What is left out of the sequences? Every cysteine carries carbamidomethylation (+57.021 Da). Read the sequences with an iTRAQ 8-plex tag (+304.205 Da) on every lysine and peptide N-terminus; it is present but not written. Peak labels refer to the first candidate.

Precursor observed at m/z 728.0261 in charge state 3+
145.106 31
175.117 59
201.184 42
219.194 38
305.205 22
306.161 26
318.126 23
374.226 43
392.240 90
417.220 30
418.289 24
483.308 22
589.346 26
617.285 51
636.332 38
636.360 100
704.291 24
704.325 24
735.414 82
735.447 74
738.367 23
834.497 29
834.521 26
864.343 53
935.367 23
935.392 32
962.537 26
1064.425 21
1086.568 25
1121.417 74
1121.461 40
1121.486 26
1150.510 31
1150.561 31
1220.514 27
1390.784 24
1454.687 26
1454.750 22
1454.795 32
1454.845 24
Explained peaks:
175.117	y1
617.285	y5
704.325	y6
864.343	y7
935.392	y8
1064.425	y9
1121.461	y10
1220.514	y11
392.240	b1
636.360	b3
735.447	b4
834.497	b5
318.126	y2-17
Putative IDs:
- SPFVVQVGEACSPNACR: almost certain, 99%
Mods: only the fixed ones
Calculated monoisotopic mass: 2181.0614 Da
Mass error: -2.2 ppm
Matched intensity: 42%
Bonds covered: 12 of 16
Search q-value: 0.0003
Protein: Calponin-homology (CH) domain-containing protein (FLNB, A0ABI7YC43)
Protein positions: 440-456
Protein's organism: Felis catus

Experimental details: Origin (species): Felis catus. Sample conditions: time: 7 days post-infection. The protein sample was treated with trypsin for digestion. Data were collected on TripleTOF 5600.